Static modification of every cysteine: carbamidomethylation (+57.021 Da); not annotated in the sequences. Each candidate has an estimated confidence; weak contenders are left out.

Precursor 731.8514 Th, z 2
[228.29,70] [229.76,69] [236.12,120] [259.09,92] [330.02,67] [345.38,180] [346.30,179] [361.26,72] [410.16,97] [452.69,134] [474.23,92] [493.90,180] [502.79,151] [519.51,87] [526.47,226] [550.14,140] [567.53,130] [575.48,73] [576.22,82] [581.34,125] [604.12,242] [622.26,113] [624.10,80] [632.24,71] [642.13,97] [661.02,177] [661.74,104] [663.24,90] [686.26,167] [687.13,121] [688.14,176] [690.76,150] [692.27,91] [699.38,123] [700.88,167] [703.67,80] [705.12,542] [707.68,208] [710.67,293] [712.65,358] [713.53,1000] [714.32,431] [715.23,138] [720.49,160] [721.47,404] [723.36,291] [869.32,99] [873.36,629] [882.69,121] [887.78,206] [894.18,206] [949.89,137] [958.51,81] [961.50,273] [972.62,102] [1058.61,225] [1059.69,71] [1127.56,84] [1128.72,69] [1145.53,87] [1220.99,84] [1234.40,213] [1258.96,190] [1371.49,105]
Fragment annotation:
m/z 519.51: y4 or b6
m/z 576.22: y5
m/z 663.24: y6
m/z 703.67: y14++
m/z 873.36: y8
m/z 887.78: b10
m/z 1058.61: y11
m/z 1145.53: y12
m/z 1258.96: y13
Ranking:
1. GM(+15.99)LSGGAPLSGDTQR [99%]
Monoisotopic mass: 1461.6882 Da; Precursor mass error: +0.0 ppm; Order taken from the database: G5-A7, P8-L9, G11-R15

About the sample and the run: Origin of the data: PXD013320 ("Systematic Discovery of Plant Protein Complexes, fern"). The biological material was derived from Ceratopteris richardii. For digestion, trypsin was used. For these measurements the instrument was Orbitrap Fusion. Fragments were measured at unit resolution, so match them within 0.5 m/z.